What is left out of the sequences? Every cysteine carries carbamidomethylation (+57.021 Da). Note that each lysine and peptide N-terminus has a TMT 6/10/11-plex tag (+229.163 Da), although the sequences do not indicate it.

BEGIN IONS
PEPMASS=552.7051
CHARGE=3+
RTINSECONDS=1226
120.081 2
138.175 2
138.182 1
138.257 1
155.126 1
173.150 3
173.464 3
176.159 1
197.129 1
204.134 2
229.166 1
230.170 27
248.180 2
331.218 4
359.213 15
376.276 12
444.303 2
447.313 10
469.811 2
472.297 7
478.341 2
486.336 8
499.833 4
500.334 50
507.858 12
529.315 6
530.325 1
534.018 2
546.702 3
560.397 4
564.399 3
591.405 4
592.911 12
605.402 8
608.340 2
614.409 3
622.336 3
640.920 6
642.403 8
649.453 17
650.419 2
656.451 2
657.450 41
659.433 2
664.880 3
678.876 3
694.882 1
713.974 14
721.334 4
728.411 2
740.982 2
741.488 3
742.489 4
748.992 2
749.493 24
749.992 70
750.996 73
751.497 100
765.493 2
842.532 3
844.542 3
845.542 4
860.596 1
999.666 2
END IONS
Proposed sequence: ELGIKPLAK (0.99)
Calculated mass: 1655.0954 Da
Intensity explained: 40%
Bond coverage: 8 of 8
From protein: acetyl-CoA C-acetyltransferase (CTHT_0054890, G0SBV1)
Fragment matches:
- intact tag, 230.170
- a_1+, 331.218
- b_1+, 359.213
- y_1+, 376.276
- a_2+, 444.303
- y_2+, 447.313
- b_2+, 472.297
- b_5++, 500.334
- y_5++, 507.858
- b_3+, 529.315
- p-H2O+++, 546.702
- y_3+, 560.397
- y_6++, 564.399
- y_7++, 592.911
- b_7++, 605.402
- a_4+, 614.409
- b_8++, 640.920
- b_4+, 642.403
- y_8++, 649.453
- y_4+, 657.450
- b_5+, 999.666

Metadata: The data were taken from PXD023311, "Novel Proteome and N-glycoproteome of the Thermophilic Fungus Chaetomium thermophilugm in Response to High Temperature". Species sampled: Thermochaetoides thermophila. Sample details: strain: CGMCC 3.17990; material: mycelium; medium: CCM medium; time: 3 days growth; temperature: 30, 50 and 55 °C mixed in one TMT set; fraction: 3. Digestion of the proteins employed trypsin. The measurements used Q Exactive Plus as the mass spectrometer and HCD for fragmentation.